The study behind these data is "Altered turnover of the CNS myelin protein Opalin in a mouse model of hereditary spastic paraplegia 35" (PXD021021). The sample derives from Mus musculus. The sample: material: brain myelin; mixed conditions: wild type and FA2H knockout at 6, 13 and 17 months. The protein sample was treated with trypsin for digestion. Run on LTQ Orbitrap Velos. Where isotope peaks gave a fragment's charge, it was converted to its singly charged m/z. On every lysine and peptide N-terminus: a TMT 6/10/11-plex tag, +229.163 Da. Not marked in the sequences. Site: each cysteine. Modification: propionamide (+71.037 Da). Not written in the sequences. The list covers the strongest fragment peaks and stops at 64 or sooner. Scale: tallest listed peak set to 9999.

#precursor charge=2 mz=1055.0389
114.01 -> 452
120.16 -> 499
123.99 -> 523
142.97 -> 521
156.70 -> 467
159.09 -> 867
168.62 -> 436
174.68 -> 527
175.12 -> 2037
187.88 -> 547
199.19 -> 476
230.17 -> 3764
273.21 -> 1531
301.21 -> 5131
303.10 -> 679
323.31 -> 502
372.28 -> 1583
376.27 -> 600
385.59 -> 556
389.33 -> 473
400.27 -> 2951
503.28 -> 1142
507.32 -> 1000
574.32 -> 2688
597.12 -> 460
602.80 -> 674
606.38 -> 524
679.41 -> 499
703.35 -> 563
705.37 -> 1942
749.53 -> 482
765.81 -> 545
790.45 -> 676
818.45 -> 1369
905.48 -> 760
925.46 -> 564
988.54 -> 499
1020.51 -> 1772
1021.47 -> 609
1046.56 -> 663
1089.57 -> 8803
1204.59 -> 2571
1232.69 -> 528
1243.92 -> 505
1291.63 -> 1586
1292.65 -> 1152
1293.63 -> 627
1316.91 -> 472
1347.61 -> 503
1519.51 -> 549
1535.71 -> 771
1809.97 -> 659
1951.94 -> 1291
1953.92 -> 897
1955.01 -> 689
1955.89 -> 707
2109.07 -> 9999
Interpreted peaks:
159.09 immonium W
175.12 y1
230.17 whole tag
273.21 a1
301.21 b1
372.28 a2
400.27 b2
503.28 y4
574.32 b3
602.80 y11²⁺
703.35 y6
705.37 b4
790.45 a5
818.45 b5
905.48 b6
988.54 y9
1020.51 b7
1089.57 y10
1204.59 y11
1291.63 y12
1293.63 b10
2109.07 prec
Top hit: AVCMLSN(deam)TTAIAEAWAR
ID confidence: firm
PTMs: deamidation on N7; Precursor error: +1.7 ppm; Explained intensity: 72%; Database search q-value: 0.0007; Precursor neutral mass: 2108.063 Da; Stretches of unproven order: T9-A10, A12-E13, A14-A16